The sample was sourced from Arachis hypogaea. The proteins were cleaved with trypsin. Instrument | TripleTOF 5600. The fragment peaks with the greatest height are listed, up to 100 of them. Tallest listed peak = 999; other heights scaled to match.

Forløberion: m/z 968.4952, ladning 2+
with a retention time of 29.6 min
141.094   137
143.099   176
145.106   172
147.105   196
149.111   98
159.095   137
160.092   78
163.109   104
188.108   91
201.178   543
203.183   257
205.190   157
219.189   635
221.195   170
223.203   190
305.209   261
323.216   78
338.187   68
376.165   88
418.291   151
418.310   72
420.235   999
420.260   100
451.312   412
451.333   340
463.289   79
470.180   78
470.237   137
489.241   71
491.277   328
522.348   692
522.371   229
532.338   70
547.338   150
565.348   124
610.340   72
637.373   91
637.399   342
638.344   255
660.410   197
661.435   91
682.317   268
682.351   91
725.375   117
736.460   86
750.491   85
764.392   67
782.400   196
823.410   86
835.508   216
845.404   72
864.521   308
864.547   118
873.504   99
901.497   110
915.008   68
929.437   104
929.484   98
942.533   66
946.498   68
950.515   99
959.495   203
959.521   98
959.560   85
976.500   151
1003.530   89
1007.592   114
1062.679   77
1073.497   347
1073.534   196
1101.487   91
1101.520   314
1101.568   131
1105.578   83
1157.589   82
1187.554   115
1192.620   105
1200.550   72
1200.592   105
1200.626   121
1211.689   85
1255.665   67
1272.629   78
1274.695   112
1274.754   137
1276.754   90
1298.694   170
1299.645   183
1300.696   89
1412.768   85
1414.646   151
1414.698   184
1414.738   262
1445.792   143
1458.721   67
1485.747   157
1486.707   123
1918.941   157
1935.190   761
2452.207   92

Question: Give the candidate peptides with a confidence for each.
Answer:
1) [iTRAQ8plex]-DAFSGFGDVVDAK[iTRAQ8plex] (confident)

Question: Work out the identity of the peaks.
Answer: 420.235 = b1, 451.312 = y1, 463.289 = a2, 491.277 = b2, 522.348 = y2, 610.340 = a3, 637.373 = y3, 638.344 = b3, 725.375 = b4, 736.460 = y4, 764.392 = b5-H2O, 782.400 = b5, 835.508 = y5, 929.484 = b6, 959.521 = prec-H2O²⁺, 1101.520 = b8, 1200.592 = b9, 1298.694 = y10, 1299.645 = b10, 1414.698 = b11